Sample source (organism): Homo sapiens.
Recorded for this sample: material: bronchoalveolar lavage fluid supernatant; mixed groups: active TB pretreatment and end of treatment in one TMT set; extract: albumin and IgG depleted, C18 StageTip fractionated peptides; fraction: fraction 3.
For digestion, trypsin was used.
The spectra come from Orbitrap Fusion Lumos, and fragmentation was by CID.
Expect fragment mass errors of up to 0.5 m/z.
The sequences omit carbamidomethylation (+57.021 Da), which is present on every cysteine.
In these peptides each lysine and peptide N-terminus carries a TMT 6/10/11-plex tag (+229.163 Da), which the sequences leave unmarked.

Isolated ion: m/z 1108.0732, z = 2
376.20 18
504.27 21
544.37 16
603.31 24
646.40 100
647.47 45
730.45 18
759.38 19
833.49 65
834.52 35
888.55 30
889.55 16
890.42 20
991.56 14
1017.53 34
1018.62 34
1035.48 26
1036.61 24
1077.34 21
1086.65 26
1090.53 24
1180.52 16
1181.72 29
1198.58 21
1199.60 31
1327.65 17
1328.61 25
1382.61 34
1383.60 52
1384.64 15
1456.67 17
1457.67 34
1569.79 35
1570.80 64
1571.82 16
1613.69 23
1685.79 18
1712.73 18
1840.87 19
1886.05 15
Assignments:
mz,ion
376.20,y1
504.27,y2
603.31,y3
646.40,b4
647.47,b4 isotope
759.38,b5
833.49,y5
834.52,y5 isotope
888.55,b6
889.55,b6 isotope
890.42,y13-H2O 2+
1017.53,b7
1035.48,y7
1180.52,b8
1198.58,y8
1327.65,y9
1382.61,b10
1456.67,y10
1569.79,y11
Interpretation: TSLDIEEYSDTEVQK
Probability: 0.99
Chemical formula: C90[13C]8H157N19[15N]2O36
Calculated monoisotopic mass: 2214.1309 Da
Matched intensity: 53%
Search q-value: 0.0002
From protein: Thiopurine S-methyltransferase (TPMT, P51580)
Species: Homo sapiens
Neutral mass: 2214.132 Da
Residues whose order the peaks leave open: T1-D4, S9-D10, T11-E12